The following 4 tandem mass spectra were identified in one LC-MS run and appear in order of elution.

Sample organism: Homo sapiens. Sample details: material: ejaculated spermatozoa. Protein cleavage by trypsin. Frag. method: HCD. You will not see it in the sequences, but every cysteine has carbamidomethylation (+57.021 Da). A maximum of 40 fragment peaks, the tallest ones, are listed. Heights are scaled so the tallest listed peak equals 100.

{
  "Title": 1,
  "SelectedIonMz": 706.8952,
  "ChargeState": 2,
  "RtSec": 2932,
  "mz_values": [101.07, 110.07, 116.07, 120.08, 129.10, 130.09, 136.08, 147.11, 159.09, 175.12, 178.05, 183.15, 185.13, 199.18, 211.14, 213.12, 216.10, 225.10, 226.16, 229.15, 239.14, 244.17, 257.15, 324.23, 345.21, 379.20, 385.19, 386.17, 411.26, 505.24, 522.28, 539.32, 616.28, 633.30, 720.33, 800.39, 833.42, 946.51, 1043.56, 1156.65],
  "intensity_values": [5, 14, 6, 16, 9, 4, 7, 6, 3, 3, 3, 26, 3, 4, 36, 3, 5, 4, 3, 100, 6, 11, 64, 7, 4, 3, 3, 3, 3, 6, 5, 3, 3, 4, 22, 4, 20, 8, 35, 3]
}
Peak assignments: 101.07 (imm. Q); 116.07 (a1); 129.10 (y1-H2O); 130.09 (y1-NH3); 147.11 (y1); 183.15 (int. IP-CO); 211.14 (int. IP); 216.10 (int. SQ); 226.16 (y2-H2O); 229.15 (a2); 239.14 (b2-H2O); 244.17 (y2); 257.15 (b2); 324.23 (int. IIP); 345.21 (y3); 411.26 (int. PLIS); 505.24 (y4); 522.28 (y9++); 539.32 (int. PLISQ); 616.28 (y5-NH3); 633.30 (y5); 720.33 (y6); 833.42 (y7); 946.51 (y8); 1043.56 (y9)
Peptide call: (ac)-TIIPLISQCTPK
ID confidence: very high
Mass error: +1.0 ppm
Protein match: Malate dehydrogenase, mitochondrial (MDH2, P40926)
Residues: 204-215

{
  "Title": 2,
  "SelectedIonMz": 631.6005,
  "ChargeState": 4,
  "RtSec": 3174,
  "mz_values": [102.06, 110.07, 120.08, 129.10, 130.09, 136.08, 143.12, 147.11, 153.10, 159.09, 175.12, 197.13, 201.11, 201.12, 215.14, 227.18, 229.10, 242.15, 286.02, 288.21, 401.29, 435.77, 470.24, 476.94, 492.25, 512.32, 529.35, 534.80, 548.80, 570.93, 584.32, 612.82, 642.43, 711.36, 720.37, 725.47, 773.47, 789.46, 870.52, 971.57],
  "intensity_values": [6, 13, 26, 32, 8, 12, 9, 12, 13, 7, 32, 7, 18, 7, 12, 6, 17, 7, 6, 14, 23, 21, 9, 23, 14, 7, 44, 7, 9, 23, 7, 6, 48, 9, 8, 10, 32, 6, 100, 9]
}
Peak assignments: 110.07 (imm. H); 175.12 (y1); 197.13 (int. TL-H2O); 201.11 (int. PM-CO); 215.14 (int. TL); 227.18 (int. LI); 229.10 (int. PM); 242.15 (int. LQ); 288.21 (y2); 401.29 (y3); 435.77 (y7++); 470.24 (int. PMLQ); 492.25 (b9++); 512.32 (y4-NH3); 529.35 (y4); 548.80 (b10++); 584.32 (b11++); 612.82 (b12++); 642.43 (y5); 711.36 (b15-H2O++); 720.37 (b15++); 773.47 (y6); 870.52 (y7); 971.57 (y8)
Peptide call: KTLADHLGM(ox)IAGGTGITPMLQLIR
ID confidence: very high
Mass error: +0.6 ppm
Protein match: NADH-cytochrome b5 reductase 2 (CYB5R2, Q6BCY4)
Residues: 144-167

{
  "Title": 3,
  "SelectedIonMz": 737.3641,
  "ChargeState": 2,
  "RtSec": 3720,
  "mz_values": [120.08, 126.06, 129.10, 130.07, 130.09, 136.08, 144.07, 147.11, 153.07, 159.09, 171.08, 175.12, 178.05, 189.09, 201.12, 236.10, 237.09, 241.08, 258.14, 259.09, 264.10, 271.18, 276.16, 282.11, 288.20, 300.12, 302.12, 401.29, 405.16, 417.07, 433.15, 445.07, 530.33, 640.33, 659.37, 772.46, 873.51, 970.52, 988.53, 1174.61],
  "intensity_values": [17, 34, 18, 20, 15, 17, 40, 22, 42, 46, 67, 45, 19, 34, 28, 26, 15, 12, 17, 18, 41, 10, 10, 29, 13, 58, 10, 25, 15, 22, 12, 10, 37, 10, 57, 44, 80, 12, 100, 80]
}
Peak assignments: 144.07 (a1); 159.09 (imm. W); 175.12 (y1); 241.08 (int. EE-H2O); 259.09 (int. EE); 271.18 (y2-NH3); 282.11 (b2-H2O); 288.20 (y2); 300.12 (b2); 302.12 (int. WD); 401.29 (y3); 530.33 (y4); 659.37 (y5); 772.46 (y6); 873.51 (y7); 970.52 (y8-H2O); 988.53 (y8); 1174.61 (y9)
Peptide call: (ac)-EQWDTIEELIR
ID confidence: very high
Mass error: -0.7 ppm
Protein match: 2,4-dienoyl-CoA reductase [(3E)-enoyl-CoA-producing], mitochondrial (DECR1, Q16698)
Residues: 320-330

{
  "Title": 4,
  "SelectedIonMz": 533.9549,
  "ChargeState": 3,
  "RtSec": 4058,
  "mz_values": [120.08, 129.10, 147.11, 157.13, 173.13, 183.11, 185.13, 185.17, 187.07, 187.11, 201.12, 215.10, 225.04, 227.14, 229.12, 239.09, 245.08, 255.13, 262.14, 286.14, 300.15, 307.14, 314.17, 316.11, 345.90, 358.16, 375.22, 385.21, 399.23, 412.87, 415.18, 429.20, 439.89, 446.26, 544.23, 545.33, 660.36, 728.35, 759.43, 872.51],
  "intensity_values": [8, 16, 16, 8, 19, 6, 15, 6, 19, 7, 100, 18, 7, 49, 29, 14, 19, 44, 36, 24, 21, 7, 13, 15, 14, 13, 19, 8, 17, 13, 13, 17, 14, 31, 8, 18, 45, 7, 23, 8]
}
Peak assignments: 129.10 (y1-H2O); 147.11 (y1); 157.13 (int. LA-CO); 185.13 (int. LA); 187.07 (int. AD); 187.11 (int. VD-CO); 201.12 (a2); 215.10 (int. VD); 229.12 (b2); 245.08 (int. DE); 262.14 (y2); 286.14 (int. DVA); 300.15 (b3); 314.17 (int. ELA); 316.11 (int. ADE); 358.16 (int. DEL); 375.22 (y3); 385.21 (int. VDVA); 399.23 (int. ALVD); 415.18 (b4); 429.20 (int. LADE); 446.26 (y4); 544.23 (b5); 545.33 (y5); 660.36 (y6); 728.35 (b7); 759.43 (y7); 872.51 (y8)
Peptide call: DLADELALVDVALDK
ID confidence: very high
Mass error: +1.6 ppm
Protein match: L-lactate dehydrogenase C chain (LDHC, P07864)
Residues: 43-57